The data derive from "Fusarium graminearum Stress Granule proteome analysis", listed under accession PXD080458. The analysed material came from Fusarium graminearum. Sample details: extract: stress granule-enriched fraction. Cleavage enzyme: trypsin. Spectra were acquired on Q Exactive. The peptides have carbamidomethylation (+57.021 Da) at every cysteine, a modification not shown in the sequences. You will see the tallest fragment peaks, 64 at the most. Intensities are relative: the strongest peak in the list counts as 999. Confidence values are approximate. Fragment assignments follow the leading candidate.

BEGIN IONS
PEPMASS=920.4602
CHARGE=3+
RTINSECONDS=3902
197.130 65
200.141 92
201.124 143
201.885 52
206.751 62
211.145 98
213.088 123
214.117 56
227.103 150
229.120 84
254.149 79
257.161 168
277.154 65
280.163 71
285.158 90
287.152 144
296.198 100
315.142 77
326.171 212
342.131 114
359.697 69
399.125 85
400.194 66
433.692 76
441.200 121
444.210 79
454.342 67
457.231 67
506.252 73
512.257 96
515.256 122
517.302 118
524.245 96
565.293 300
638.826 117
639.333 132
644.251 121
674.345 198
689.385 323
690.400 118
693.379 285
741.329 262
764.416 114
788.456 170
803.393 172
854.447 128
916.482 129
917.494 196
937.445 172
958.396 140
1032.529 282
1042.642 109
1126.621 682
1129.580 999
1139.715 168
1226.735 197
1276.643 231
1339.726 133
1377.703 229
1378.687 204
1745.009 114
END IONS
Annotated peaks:
517.302  y4
689.385  y6
788.456  y7
917.494  y8
1032.529  y9
1129.580  y10
565.293  y10^2+
1276.643  y11
638.826  y11^2+
1377.703  y12
803.393  y14^2+
201.124  b2
854.447  b8
296.198  b3-H2O
326.171  internal PEV
342.131  internal PDE
441.200  internal PDEV
444.210  internal NDIT
639.333  y11^2+ 13C
Proposed peptide: LSITNPEVWNDITFPDEVTAQELK
P(correct): 90%
Mods: none | Error: -4.1 ppm | Matched intensity: 43% | Bonds covered: 11 of 23 | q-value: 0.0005 | Observed mass: 2758.359 Da | Order not fixed by the main ion series: L1-S2, I3-V8, W9-N10, D11-I12, T19-A20, Q21-K24